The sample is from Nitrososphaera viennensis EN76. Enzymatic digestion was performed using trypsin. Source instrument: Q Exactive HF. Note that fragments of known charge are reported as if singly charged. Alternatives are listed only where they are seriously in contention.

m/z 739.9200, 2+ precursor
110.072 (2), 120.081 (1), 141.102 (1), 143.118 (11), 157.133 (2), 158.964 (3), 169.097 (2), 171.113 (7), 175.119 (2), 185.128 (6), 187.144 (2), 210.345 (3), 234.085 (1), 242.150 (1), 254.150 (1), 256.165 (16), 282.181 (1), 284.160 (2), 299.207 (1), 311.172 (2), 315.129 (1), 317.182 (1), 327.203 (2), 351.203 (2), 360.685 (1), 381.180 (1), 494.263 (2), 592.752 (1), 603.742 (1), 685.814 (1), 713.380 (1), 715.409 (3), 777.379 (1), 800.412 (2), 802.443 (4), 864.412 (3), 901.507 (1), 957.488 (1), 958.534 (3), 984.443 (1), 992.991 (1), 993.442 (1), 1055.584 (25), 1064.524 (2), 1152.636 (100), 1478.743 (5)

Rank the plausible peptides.
ALAAPPGVSPVSVSAR
How sure: 99%
Next best: none in contention

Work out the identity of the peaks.
141.102 internal AP-CO; 157.133 a2+; 169.097 internal AP; 175.119 y1+; 185.128 b2+; 254.150 internal PGV; 256.165 b3+; 284.160 internal VSP; 299.207 a4+; 327.203 b4+; 351.203 internal PPGV; 715.409 y7+; 802.443 y8+; 901.507 y9+; 958.534 y10+; 1055.584 y11+; 1152.636 y12+

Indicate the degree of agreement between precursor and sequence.
The computed m/z is 739.9199; the error is therefore +0.1 ppm.

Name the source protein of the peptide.
Uncharacterized aminotransferase OR putativesoluble hydrogenase, small subunit (NVIE_011960, A0A060HFQ8), residues 191 to 206.

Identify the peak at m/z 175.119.
m/z 175.119 is assigned as y1+, that is, the last residue (R), charge 1+.